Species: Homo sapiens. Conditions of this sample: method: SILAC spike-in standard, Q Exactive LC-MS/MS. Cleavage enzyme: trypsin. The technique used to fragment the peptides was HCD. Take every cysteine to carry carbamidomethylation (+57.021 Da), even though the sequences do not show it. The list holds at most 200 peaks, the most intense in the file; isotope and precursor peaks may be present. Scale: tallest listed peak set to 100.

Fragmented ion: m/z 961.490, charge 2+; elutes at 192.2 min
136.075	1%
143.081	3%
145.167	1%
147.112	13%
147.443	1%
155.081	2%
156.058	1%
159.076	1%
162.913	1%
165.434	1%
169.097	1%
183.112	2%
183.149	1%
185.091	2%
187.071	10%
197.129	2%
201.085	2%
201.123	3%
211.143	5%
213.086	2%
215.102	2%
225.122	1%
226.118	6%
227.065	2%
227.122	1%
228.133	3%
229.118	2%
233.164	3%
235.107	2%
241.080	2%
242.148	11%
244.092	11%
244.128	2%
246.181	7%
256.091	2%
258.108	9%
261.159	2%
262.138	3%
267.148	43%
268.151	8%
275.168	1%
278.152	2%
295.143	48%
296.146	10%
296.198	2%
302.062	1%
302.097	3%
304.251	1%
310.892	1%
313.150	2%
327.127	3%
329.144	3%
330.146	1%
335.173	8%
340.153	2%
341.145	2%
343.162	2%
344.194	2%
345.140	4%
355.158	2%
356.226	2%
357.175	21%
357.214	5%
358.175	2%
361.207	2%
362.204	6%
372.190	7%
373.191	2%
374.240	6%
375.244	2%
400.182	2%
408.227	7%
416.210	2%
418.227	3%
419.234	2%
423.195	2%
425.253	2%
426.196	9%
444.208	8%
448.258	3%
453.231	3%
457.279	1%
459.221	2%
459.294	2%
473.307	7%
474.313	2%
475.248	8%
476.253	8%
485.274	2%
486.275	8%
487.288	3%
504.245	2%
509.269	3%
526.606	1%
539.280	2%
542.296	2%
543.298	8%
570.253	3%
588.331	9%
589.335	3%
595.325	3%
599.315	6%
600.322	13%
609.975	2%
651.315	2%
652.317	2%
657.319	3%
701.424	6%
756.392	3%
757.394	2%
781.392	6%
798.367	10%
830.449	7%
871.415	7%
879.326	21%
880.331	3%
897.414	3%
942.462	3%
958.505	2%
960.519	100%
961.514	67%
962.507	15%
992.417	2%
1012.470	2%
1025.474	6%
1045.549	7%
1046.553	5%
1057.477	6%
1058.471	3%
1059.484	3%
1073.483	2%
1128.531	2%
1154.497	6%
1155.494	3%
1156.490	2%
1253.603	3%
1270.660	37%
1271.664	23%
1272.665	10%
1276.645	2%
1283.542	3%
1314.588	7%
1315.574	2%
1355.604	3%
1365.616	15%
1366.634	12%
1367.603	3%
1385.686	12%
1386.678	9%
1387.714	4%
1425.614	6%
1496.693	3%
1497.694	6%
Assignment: FFLQDPQSQELDVQVK via the M+1 peak [strong]
Mods: none
Chemical formula: C87H133N21O28
Calculated monoisotopic mass: 1919.9629 Da
Protein: Extended synaptotagmin-1 (ESYT1, Q9BSJ8)
Organism: Homo sapiens
Peak labels:
147.11: y1
246.18: y2
267.15: a2
268.15: a2+i
295.14: b2
296.15: b2+i
313.15: int PQS
327.13: int SQE-18
341.15: int QDP
343.16: int DVQ
345.14: int SQE
356.23: y3-18
357.18: int LQD
357.21: y3-17
358.18: int LQD+i
374.24: y3
375.24: y3+i
408.23: b3
473.31: y4
474.31: y4+i
504.25: int FLQD
570.25: int PQSQE
588.33: y5
589.34: y5+i
651.32: b5
652.32: b5+i
1045.55: y9
1046.55: y9+i
1270.66: y11
1271.66: y11+i
1272.67: y11+2i
1385.69: y12
1386.68: y12+i